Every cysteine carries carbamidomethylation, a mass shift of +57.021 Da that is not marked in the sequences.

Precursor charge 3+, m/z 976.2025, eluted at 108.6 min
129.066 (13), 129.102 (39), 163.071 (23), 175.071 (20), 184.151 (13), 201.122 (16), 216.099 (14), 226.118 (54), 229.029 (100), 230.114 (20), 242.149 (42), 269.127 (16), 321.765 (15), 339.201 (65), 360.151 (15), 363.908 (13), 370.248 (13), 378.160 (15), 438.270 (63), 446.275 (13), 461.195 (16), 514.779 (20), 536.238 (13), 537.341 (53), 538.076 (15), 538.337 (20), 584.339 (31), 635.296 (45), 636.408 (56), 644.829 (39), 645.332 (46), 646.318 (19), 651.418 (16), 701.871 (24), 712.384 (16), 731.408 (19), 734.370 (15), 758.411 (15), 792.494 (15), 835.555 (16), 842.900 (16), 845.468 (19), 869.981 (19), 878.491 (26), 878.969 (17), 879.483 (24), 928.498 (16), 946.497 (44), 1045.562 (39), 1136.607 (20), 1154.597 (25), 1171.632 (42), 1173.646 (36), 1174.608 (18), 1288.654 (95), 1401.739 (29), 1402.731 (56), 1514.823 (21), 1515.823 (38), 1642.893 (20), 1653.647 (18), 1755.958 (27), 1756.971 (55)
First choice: KLQDVFNTVGADIIQLPQIVVVGTQSSG
Confidence: 99%
PTMs: none
Precursor mass error: +1.5 ppm
Matched intensity: 61%
Bonds covered: 17 of 27
From protein: Dynamin-1-like protein (DNM1L, O00429)
Measured neutral mass: 2925.586 Da
Stretches of unproven order: K1-Q3, D4-V5, G10-A11, P17-V20, G23-T24, Q25-S26, S27-G28
Assigned peaks: 163.07 (y2), 339.20 (int(QLP)), 360.15 (y4-H2O), 370.25 (b3), 378.16 (y4), 438.27 (int(PQIV)), 461.20 (y5-H2O), 514.78 (b9-NH3 2+), 536.24 (y6), 537.34 (int(PQIVV)), 584.34 (b5), 635.30 (y7), 636.41 (int(PQIVVV)), 644.83 (b12 2+), 645.33 (b12 2+ isotope), 731.41 (b6), 734.37 (y8), 845.47 (b7), 869.98 (b16-NH3 2+), 878.49 (b16 2+), 928.50 (b8-H2O), 946.50 (b8), 1045.56 (b9), 1154.60 (y12-NH3), 1171.63 (y12), 1173.65 (b11), 1288.65 (b12), 1401.74 (b13), 1514.82 (b14), 1515.82 (b14 isotope), 1642.89 (b15), 1755.96 (b16), 1756.97 (b16 isotope)

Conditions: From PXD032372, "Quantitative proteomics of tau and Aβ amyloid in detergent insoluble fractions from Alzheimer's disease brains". The sample was sourced from Homo sapiens. Conditions of this sample: material: frontal cortex; clinical group: Alzheimer's disease. The peptides result from digestion with Lys-N. Spectra from Orbitrap Eclipse, fragmentation method HCD.